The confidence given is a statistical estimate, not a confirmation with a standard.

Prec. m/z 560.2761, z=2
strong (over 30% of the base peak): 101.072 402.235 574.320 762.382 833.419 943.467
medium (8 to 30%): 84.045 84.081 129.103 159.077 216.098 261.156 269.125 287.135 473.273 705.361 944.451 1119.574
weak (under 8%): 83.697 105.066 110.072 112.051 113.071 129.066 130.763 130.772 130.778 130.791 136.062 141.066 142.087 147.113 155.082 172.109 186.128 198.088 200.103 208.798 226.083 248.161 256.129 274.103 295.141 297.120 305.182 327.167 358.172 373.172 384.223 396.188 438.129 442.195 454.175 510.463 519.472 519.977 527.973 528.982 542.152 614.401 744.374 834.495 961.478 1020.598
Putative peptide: ASQAGMTAPGTK
Match probability: 99%
Molecular formula: C45H78N14O17S | Precursor mass error: -1.2 ppm | Intensity explained: 81% | Protein: Calponin-1 (CNN1, P51911) | Position in protein: 214-225 | Species: Homo sapiens | Measured neutral mass: 1118.538 Da
Peaks accounted for: Q-NH3 immonium = 84.045, K-NH3 immonium = 84.081, Q immonium = 101.072, int AG = 129.066, y1-H2O+ = 129.103, b2-H2O+ = 141.066, y1+ = 147.113, int PG = 155.082, b2+ = 159.077, int QA-CO = 172.109, int SQ-H2O = 198.088, int QA = 200.103, int SQ = 216.098, y2+ = 248.161, int PGT = 256.129, b3-H2O+ = 269.125, b3+ = 287.135, y3+ = 305.182, int TAPG = 327.167, b4+ = 358.172, y4-H2O+ = 384.223, y4+ = 402.235, y5+ = 473.273, y6+ = 574.320, y7+ = 705.361, y8-H2O+ = 744.374, y8+ = 762.382, y9+ = 833.419, y10-H2O+ = 943.467, y10-NH3+ = 944.451, y10+ = 961.478

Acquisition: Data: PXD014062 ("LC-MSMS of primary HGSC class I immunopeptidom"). Material from Homo sapiens was analysed. Tumor homogenized in CHAPS lysis buffer; MHC class I peptides immunoprecipitated with W6/32 antibody beads, dried; nano-LC C18 56-min gradient on Q Exactive HF, data-dependent top-20 MS/MS. Recorded for this sample: material: ovarian tumor tissue; clinical group: high-grade serous ovarian carcinoma; extract: MHC class I immunoprecipitated peptides (W6/32). The spectra come from peptides that were not subjected to protease digestion. Acquired on Q Exactive HF.